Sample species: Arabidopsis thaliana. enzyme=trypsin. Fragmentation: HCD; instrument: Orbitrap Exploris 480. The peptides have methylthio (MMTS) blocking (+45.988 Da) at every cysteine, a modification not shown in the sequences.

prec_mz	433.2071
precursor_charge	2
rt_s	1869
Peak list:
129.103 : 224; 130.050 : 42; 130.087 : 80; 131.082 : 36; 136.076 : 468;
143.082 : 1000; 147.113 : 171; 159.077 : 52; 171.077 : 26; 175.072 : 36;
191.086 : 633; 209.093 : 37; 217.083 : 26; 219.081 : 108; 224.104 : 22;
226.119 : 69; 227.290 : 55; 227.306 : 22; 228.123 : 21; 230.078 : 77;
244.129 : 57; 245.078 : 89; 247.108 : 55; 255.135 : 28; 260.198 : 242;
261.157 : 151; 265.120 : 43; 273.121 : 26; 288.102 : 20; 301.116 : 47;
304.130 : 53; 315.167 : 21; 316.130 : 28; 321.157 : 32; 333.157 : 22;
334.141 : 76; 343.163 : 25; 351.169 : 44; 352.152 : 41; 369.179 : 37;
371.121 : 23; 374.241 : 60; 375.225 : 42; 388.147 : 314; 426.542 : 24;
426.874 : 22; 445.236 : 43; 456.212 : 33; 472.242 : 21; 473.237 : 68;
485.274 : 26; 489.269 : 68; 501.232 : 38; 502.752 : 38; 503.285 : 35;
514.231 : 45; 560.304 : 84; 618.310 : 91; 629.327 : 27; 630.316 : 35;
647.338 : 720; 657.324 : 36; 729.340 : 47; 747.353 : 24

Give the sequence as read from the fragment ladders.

Precursor neutral mass is 864.400 Da (m/z 433.2071, charge state 2+).

y series, C-terminal residue first, counted from water plus a proton (19.018):
y1 147.113: +128.095 = K
y2 260.198: +113.085 = L/I
y3 375.225: +115.027 = D
y4 489.269: +114.044 = N
y5 560.304: +71.035 = A
y6 647.338: +87.034 = S
Subtracting the last y ion from MH+: 218.07 = a mass that would fit A + M(+15.99), or M + S

From these steps alone: [218.07]SANDLK. Leu and Ile weigh the same, so both are written L.

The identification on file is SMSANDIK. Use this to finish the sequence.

218.07: SM, 218.073 by calculation
The peptide's calculated mass is 864.401 Da.

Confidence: secure, 99%
Marked peaks:
m/z 129.10: y1-H2O
m/z 130.09: y1-NH3
m/z 147.11: y1
m/z 191.09: a2
m/z 219.08: b2
m/z 260.20: y2
m/z 273.12: int SAN
m/z 288.10: b3-H2O
m/z 301.12: int AND
m/z 315.17: y6-H2O 2+
m/z 343.16: int NDI
m/z 375.23: y3
m/z 388.15: int SAND
m/z 472.24: y4-NH3
m/z 489.27: y4
m/z 560.30: y5
m/z 629.33: y6-H2O
m/z 630.32: y6-NH3
m/z 647.34: y6